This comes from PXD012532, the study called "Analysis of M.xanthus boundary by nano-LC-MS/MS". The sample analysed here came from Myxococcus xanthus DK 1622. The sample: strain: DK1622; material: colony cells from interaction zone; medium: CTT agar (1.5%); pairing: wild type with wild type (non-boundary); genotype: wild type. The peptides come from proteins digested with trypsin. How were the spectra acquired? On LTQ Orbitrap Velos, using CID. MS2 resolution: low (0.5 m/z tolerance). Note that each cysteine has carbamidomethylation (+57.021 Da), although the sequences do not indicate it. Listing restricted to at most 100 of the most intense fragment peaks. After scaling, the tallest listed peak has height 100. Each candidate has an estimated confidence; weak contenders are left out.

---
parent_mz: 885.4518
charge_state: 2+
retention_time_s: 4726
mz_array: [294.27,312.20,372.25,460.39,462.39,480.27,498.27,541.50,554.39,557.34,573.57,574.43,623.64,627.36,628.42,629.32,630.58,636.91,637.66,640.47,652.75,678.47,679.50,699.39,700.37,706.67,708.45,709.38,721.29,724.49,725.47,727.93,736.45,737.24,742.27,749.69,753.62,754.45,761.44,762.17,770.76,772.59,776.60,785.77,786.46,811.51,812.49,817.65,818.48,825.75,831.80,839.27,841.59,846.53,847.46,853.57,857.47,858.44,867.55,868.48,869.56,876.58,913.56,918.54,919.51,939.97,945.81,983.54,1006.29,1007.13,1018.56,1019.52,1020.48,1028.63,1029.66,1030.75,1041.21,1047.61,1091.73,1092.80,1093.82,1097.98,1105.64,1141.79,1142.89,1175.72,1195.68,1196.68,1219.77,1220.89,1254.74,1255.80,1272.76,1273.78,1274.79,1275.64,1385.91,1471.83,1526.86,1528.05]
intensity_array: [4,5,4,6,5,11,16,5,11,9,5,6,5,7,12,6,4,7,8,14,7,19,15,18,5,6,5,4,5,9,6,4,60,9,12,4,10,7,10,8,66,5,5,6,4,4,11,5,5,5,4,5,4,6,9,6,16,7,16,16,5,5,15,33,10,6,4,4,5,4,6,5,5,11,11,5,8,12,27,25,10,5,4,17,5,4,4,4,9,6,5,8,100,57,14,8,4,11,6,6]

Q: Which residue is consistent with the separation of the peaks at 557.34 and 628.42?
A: Observed difference: 71.08. Matching residue: alanine (A). Residue mass: 71.04.

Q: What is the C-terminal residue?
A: Lysine, written K.

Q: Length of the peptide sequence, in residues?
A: Length: 18 residues.

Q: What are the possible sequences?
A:
#1 TEGPLPFDTLAANAGAPK, probability 99%

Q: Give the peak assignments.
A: 372.25 is y4 | 480.27 is b5-H2O | 498.27 is b5 | 557.34 is y6 | 628.42 is y7 | 629.32 is y7 M+1 | 636.91 is y13++ | 699.39 is y8 | 700.37 is y8 M+1 | 724.49 is b7-H2O | 742.27 is b7 or y15++ | 761.44 is y16-H2O++ | 770.76 is y16++ | 812.49 is y9 | 857.47 is b8 | 858.44 is b8 M+1 | 876.58 is precursor-H2O++ | 913.56 is y10 | 1028.63 is y11 | 1175.72 is y12 | 1195.68 is b12-H2O | 1196.68 is b12-H2O M+1 | 1254.74 is y13-H2O | 1272.76 is y13 | 1273.78 is y13 M+1 | 1385.91 is y14 | 1526.86 is b16 | 1528.05 is b16 M+1